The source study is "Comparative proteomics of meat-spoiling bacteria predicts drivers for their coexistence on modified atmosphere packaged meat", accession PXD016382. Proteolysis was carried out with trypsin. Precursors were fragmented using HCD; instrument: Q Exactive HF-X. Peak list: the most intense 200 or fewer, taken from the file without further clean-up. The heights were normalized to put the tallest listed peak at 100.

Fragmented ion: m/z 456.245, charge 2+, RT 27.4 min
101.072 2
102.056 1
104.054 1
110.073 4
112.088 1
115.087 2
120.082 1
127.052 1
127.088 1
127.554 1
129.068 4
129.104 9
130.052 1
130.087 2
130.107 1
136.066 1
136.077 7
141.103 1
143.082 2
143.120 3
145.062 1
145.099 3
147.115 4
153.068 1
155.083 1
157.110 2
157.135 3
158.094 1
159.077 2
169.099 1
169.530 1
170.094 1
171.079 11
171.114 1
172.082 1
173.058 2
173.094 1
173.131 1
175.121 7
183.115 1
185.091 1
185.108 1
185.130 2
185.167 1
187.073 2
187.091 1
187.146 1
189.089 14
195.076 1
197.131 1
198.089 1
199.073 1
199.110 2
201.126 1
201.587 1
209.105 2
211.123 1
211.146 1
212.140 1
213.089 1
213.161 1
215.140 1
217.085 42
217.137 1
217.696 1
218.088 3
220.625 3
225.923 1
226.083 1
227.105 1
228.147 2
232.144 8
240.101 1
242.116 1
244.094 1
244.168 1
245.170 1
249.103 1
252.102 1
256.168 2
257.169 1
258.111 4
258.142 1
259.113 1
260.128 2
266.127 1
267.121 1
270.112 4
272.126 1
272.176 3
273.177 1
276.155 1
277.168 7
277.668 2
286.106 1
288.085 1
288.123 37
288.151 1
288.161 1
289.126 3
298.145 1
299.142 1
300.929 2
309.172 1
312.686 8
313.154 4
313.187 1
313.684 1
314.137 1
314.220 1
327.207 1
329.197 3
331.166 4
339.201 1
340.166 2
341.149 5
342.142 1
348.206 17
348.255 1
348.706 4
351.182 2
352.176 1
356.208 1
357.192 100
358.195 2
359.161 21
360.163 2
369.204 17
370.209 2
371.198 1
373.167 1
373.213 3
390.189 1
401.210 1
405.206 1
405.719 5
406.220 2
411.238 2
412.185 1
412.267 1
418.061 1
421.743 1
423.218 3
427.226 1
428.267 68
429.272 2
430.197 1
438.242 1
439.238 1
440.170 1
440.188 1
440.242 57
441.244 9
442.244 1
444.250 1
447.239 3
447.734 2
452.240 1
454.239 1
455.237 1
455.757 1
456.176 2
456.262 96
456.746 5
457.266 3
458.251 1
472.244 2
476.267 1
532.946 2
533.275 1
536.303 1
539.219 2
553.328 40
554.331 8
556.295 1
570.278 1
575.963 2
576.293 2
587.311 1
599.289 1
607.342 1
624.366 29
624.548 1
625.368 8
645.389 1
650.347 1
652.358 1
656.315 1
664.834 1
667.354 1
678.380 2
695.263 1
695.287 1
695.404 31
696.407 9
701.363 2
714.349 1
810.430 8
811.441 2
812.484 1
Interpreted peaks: y(1) (175.121), y(2) (232.144), y(3) (369.204), y(4) (440.242), y(4)++ (220.625), y(5) (553.328), y(5)++ (277.168), y(6) (624.366), y(6)++ (312.686), y(7) (695.404), y(7)++ (348.206), y(8) (810.430), y(8)++ (405.719), b(2) (217.085), b(3) (288.123), b(4) (359.161), b(5) (472.244), y(1)-H2O (157.110), y(1)-NH3 (158.094), y(3)-NH3 (352.176), y(4)-NH3 (423.218), y(5)-NH3 (536.303), y(6)-NH3 (607.342), y(7)-NH3 (678.380), b(2)-H2O (199.073), b(3)-H2O (270.112), b(4)-H2O (341.149), b(5)-H2O (454.239), a(2) (189.089), a(3) (260.128), a(4) (331.166), a(5) (444.250), parent-H2O++ (447.239), parent-NH3++ (447.734), internal AA-CO (115.087), internal AA (143.082), internal AI-CO (157.135), internal DA-CO (159.077), internal AI (185.130), internal DA (187.073), internal AH (209.105), internal AAI (256.168), internal DAA (258.111), internal AHG (266.127), internal AAIA (327.207), internal DAAI (371.198), imm(H) (110.073), imm(R-NH3) (112.088), b(2) iso1 (218.088), internal AAI iso1 (257.169), internal DAA iso1 (259.113), y(5)++ iso1 (277.668), b(3) iso1 (289.126), y(6)++ iso1 (313.187), y(7)++ iso1 (348.706), b(4) iso1 (360.163), y(3) iso1 (370.209), y(8)++ iso1 (406.220), y(4) iso1 (441.244), y(4) iso2 (442.244), b(5)-H2O iso1 (455.237), y(5) iso1 (554.331), y(6) iso1 (625.368), y(7) iso1 (696.407), y(8) iso1 (811.441)
Assignment: TDAAIAHGR
Conf.: 99%
Modifications: none | Calculated mass: 910.4621 Da | Matched intensity: 52% | Bond coverage: 8 of 8 | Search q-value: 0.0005